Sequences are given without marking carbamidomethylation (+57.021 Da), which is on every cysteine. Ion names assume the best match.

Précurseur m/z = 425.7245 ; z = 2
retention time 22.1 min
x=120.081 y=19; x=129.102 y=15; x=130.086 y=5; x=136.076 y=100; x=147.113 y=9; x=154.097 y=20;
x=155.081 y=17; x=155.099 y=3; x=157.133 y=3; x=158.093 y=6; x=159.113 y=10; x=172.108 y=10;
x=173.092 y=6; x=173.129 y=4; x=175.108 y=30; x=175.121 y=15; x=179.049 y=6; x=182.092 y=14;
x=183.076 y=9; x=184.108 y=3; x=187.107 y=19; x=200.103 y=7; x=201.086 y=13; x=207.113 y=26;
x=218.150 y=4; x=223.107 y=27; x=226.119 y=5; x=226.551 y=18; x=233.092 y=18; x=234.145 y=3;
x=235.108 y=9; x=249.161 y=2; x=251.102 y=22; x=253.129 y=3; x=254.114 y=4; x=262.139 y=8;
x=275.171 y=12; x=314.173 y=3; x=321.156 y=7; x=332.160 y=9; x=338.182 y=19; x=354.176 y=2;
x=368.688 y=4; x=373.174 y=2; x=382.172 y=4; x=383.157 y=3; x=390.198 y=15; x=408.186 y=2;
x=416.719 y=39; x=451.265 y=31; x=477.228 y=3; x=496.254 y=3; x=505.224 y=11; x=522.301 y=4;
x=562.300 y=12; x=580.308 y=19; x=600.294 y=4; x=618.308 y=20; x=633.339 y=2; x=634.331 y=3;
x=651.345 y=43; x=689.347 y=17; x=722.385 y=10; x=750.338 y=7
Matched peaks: 136.076: Imm-Y, 158.093: y1-NH3, 172.108: a2, 173.092: int. AE-CO, 175.121: y1, 182.092: b2-H2O, 183.076: b2-NH3, 200.103: b2, 201.086: int. AE, 253.129: b3-H2O, 254.114: b3-NH3, 314.173: int. AEL, 321.156: y2-NH3, 338.182: y2, 382.172: b4-H2O, 383.157: b4-NH3, 416.719: precursor-H2O++, 451.265: y3, 562.300: y4-H2O, 580.308: y4, 633.339: y5-H2O, 651.345: y5, 722.385: y6
Likeliest peptide: QAAELYR, 0.99
PTMs: none
Formula: C37H59N11O12
Precursor mass error: -0.0 ppm
Bonds covered: 6 of 6
Protein: Esterase (CBS1_03445, A0ABX5QR09)
Observed mass: 849.434 Da

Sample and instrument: Species sampled: Fervidobacterium changbaicum. Enzymatic digestion was performed using trypsin. These spectra were measured on Orbitrap Exploris 480.